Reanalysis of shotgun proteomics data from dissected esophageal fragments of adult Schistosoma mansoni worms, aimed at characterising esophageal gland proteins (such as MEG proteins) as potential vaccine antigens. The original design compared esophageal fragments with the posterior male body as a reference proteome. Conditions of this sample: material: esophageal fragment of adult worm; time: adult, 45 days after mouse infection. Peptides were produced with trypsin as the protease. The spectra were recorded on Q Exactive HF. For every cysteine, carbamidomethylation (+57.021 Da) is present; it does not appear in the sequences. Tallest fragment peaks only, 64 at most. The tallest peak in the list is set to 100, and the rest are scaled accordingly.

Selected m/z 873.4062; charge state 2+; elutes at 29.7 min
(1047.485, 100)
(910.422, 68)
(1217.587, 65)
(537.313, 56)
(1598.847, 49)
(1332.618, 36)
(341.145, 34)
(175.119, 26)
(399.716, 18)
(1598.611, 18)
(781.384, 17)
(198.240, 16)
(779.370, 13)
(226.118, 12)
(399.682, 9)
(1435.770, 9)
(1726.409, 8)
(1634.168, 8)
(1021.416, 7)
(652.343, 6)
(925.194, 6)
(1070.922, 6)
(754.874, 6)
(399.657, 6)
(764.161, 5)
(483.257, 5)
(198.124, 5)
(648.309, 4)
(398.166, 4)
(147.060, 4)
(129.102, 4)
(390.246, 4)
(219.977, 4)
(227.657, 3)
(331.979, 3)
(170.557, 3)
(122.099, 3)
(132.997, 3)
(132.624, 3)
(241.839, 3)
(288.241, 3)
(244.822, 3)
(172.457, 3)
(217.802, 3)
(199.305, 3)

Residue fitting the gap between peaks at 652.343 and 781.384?
Measured gap 129.041 versus residue mass 129.043: a match to glutamate (E).

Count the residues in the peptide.
Residues: 15.

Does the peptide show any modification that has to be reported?
No, there is none to report.

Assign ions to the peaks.
y8 (1047.485), y7 (910.422), y10 (1217.587), y4 (537.313), y11 (1332.618), internal PQD (341.145), y1 (175.119), y6 (781.384), y13 2+ (779.370), internal PQ (226.118), y5 (652.343), internal PQ-CO (198.124), internal PQDGLH (648.309), internal PQDG (398.166), y3 (390.246)

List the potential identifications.
TSPQDGLHEEDFSKR (0.99)

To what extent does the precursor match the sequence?
The error is -2.2 ppm, given a calculated m/z of 873.4081.

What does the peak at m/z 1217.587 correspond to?
m/z 1217.587 is due to y10, that is, the last 10 residues (GLHEEDFSKR), charge 1+.